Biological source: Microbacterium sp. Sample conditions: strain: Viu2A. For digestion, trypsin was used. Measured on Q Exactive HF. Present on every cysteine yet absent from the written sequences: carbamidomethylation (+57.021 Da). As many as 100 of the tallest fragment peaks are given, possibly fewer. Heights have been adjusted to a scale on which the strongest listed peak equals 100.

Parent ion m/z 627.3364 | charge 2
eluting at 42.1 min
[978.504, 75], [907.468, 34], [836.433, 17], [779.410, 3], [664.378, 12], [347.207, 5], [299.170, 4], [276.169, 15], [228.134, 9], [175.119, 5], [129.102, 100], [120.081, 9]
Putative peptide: FKAAGDALYAAR (99%)
PTMs: none
Formula: C57H88N16O16
Precursor error: +1.5 ppm
Bond coverage: 6 of 11
Order taken from the database: F1-K2, A7-A11
Fragment annotation: 120.08 is immonium F; 175.12 is y1; 276.17 is b2; 347.21 is b3; 664.38 is y6; 779.41 is y7; 836.43 is y8; 907.47 is y9; 978.50 is y10